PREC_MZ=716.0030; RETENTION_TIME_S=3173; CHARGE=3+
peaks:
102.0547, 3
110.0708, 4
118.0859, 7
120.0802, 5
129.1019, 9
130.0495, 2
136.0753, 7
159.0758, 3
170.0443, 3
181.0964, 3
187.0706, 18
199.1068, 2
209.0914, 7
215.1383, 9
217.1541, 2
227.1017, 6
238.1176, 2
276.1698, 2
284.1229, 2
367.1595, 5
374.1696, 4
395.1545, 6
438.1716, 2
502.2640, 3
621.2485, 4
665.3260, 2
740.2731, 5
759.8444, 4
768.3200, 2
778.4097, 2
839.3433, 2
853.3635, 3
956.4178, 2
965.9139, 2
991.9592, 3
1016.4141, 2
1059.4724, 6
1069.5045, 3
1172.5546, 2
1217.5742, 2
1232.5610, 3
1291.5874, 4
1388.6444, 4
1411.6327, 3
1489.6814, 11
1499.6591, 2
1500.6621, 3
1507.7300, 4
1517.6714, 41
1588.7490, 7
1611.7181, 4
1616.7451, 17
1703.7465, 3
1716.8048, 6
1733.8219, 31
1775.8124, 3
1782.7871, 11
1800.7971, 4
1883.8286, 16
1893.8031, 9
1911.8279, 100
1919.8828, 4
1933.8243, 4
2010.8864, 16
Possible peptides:
- EPGEPEFKYIGNMHGNEVV | 99%
Formula: C95H140N24O31S; Calculated mass: 2144.9837 Da; Mass error: +1.6 ppm; Cleavages seen: 10 of 18; Source protein: Carboxypeptidase D (CPD, E1BLR9); Neutral mass: 2144.987 Da; Order not fixed by the main ion series: E1-P2, P5-E6, F7-K8, G11-N16
Fragment assignments: b17-H2O = 1911.8279; y15 = 1733.8219; int. GE = 187.0706; b18-H2O = 2010.8864; b16-H2O = 1782.7871; Y immonium = 136.0753; b2-H2O = 209.0914; y1 = 118.0859; b4-H2O = 395.1545; b9-H2O = 1059.4724; y15-NH3 = 1716.8048; b2 = 227.1017; F immonium = 120.0802; H immonium = 110.0708; y17 = 1919.8828; b14-H2O = 1611.7181; b6-H2O = 621.2485; b16 = 1800.7971; y13 = 1507.7300; int. PEF = 374.1696; int. PEFK = 502.2640; a1 = 102.0547; y10 = 1069.5045; int. GE-CO = 159.0758; y11 = 1232.5610; a2 = 199.1068; y2 = 217.1541; int. PEFKYI = 778.4097; b3 = 284.1229; int. PEFKY = 665.3260; y9 = 956.4178; b10-H2O = 1172.5546; b7-H2O = 768.3200; int. FK = 276.1698; int. HGNE = 438.1716

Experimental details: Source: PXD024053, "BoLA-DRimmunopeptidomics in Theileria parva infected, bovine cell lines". Material from Bos taurus was analysed. Measurement was carried out with no protease digestion.